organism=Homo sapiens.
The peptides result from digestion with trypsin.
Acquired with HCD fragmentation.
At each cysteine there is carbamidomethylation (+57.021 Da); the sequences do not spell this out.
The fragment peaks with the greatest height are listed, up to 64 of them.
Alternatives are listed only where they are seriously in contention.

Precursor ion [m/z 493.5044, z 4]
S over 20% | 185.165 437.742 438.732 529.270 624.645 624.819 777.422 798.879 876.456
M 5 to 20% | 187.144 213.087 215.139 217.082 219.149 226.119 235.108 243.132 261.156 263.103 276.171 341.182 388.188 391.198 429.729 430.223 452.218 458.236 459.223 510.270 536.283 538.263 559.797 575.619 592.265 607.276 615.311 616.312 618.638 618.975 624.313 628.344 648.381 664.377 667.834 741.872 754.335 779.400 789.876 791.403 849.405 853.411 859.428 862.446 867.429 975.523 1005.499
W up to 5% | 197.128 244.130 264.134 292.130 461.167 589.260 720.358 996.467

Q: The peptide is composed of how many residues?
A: It contains 16 residues.

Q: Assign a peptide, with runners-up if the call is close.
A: VFKDFSELEPDKFQNK
Chance of being right: 0.99

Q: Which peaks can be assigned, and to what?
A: int. PD = 213.087, int. EL-28 = 215.139, int. SE = 217.082, a2 = 219.149, int. FS = 235.108, int. EL = 243.132, y2-17 = 244.130, y2 = 261.156, int. DF = 263.103, int. FK = 276.171, int. PDK = 341.182, int. FKD = 391.198, y7-18^2 = 429.729, y7-17^2 = 430.223, y7^2 = 438.732, y4 = 536.283, int. FKDF = 538.263, y9^2 = 559.797, y14^3 = 575.619, y10-18^2 = 615.311, int. PDKFQ = 616.312, y10^2 = 624.313, y15^3 = 624.645, y5 = 664.377, y11^2 = 667.834, y6 = 779.400, y13-18^2 = 789.876, y13^2 = 798.879, b7 = 853.411, y7-17 = 859.428, y7 = 876.456, y8 = 1005.499

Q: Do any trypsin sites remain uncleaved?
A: Number missed: 2, directly after K3 and K12.

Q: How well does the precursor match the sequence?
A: The theoretical m/z is 493.5019, which gives an error of +5.0 ppm.

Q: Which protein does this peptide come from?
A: Glycogen phosphorylase, liver form (PYGL, P06737), residues 468 to 483.